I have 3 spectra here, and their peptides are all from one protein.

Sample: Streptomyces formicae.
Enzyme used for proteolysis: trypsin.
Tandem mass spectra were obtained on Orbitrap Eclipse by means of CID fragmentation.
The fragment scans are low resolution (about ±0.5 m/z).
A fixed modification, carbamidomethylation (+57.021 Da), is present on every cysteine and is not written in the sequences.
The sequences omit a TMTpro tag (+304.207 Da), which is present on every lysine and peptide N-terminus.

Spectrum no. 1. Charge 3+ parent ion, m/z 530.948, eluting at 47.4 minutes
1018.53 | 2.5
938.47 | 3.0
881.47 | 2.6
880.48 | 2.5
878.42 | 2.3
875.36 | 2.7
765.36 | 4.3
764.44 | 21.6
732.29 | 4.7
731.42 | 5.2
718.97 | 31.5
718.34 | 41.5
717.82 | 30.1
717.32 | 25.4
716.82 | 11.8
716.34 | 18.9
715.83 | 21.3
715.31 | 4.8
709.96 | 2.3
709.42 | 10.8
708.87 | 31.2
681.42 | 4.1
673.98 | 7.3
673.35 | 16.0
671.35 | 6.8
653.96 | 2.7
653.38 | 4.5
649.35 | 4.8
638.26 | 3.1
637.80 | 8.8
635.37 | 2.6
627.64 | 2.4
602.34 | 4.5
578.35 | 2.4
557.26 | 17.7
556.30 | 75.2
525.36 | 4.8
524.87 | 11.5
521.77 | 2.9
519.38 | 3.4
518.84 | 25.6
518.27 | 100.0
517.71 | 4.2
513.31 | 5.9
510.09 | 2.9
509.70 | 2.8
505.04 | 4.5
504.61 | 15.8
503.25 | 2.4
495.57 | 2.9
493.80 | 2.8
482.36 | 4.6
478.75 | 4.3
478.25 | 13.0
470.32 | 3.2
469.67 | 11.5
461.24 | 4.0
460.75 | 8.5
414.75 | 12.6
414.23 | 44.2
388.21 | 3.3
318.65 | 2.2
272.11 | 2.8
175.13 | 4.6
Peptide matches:
#1 SWADRDPAAAAR | very strong, 99%
Assigned peaks:
y1	175.13
y4	388.21
y8++	414.23
b5++	460.75
b6++	518.27
y6	556.30
y6 isotope	557.26
b2	578.35
b8++	602.34
b9++	637.80
b3	649.35
y7	671.35
b10++	673.35
b11++	708.87
b4	764.44
b4 isotope	765.36

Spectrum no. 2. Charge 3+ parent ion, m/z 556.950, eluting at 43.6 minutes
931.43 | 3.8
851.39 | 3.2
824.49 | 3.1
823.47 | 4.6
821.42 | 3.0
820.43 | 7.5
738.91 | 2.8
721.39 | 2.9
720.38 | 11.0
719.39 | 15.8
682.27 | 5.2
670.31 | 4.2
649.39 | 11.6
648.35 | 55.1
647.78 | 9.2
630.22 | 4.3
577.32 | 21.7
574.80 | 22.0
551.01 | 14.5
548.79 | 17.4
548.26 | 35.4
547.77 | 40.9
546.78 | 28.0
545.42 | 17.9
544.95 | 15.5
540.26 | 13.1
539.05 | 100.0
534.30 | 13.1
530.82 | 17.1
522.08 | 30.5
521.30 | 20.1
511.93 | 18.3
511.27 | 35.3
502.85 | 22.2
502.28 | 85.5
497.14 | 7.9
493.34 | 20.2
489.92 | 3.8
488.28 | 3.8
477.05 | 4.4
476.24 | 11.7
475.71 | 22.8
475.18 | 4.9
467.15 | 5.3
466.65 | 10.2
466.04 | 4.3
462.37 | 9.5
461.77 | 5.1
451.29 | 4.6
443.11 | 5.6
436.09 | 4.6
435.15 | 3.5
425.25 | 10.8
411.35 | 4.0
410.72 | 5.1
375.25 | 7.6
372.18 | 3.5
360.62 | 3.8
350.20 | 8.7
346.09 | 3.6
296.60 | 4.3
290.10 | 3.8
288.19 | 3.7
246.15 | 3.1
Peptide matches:
#1 TDAQETAADSSLR | very strong, 99%
Assigned peaks:
y2	288.19
y3	375.25
y8++	410.72
y4	462.37
b6++ or y9++	475.71
a2	493.34
b7-H2O++	502.28
b7++	511.27
b2	521.30
y10++	539.05
b8++	546.78
prec-H2O+++	551.01
y11++	574.80
y5	577.32
b10++	647.78
y6	648.35
y6 isotope	649.39
y7	719.39
y8	820.43
y8 isotope	821.42

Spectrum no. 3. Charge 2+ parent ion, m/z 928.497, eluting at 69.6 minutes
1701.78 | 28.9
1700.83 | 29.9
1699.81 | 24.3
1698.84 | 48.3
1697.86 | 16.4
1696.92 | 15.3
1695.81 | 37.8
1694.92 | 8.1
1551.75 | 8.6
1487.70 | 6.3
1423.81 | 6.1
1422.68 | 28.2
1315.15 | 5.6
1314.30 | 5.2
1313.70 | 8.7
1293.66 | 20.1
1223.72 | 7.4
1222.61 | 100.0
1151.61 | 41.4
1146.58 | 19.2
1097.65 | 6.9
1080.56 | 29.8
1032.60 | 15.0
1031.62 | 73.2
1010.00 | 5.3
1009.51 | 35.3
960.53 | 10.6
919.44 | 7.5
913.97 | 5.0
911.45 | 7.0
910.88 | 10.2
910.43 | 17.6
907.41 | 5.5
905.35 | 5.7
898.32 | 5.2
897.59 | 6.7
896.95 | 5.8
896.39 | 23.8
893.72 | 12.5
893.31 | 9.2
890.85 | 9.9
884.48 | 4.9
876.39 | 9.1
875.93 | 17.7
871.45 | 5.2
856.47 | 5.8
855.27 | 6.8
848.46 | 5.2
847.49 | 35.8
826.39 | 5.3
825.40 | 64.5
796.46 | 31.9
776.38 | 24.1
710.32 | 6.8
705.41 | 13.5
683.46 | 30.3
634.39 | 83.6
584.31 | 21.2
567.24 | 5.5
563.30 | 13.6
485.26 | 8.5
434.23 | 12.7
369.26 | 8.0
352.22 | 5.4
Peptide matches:
#1 EEFDAIAAAPPAPPR | very strong, 99%
Assigned peaks:
y3-NH3	352.22
y3	369.26
b1	434.23
b2	563.30
y6	634.39
y7	705.41
b3	710.32
y8	776.38
b4	825.40
b4 isotope	826.39
y9	847.49
y9 isotope	848.46
b5	896.39
prec-H2O++	919.44
y10	960.53
b6	1009.51
y11	1031.62
y11 isotope	1032.60
b7	1080.56
y12	1146.58
b8	1151.61
b9	1222.61
b9 isotope	1223.72
y13	1293.66
y14	1422.68
y14 isotope	1423.81
b12	1487.70

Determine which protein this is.
Ribonuclease D (KY5_6199c, A0A291QI67).

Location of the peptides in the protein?
TDAQETAADSSLR (2-14), EEFDAIAAAPPAPPR (219-233), SWADRDPAAAAR (344-355).

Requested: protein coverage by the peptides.
Sequence coverage is 9% (40 of 426 residues).